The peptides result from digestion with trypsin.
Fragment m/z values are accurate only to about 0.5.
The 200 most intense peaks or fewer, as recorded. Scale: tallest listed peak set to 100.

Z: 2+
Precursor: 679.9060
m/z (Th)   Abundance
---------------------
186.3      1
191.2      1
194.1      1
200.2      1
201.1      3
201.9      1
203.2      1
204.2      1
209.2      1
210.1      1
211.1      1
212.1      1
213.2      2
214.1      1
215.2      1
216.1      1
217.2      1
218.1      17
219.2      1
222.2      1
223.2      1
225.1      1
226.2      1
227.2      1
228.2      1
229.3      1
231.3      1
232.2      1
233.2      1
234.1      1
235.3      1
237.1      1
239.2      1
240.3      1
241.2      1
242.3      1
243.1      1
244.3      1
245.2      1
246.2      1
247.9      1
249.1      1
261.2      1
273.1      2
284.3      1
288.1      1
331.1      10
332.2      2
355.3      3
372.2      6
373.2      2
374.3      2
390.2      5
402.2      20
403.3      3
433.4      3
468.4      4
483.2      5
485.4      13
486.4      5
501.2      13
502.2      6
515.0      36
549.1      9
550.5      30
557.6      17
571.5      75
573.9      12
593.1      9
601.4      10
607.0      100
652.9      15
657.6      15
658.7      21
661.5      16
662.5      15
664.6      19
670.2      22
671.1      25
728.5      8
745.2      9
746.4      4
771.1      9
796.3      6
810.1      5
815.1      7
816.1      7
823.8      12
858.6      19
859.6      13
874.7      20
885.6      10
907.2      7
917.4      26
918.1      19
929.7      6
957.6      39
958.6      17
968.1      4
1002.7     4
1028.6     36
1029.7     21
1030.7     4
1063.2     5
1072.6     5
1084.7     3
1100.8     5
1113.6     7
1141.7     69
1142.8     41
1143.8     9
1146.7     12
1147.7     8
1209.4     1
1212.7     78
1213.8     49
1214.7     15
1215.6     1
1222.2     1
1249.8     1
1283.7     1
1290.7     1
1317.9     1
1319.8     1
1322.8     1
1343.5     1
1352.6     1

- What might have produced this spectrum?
  #1 IPNVFSISVALAK: confident, 98%

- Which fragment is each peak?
  y2 218.1
y3 331.1
y4 402.2
y5 501.2
y9++ 468.4
b5 571.5
b6 658.7
b8 858.6
b9 957.6
b10 1028.6
b11 1141.7
b12 1212.7
y2-NH3 201.1
a9 929.7
parent-H2O++ 671.1
y4 13C 403.3
y5 13C 502.2
b8 13C 859.6
b9 13C 958.6
b10 13C 1029.7
b11 13C 1142.8
b12 13C 1213.8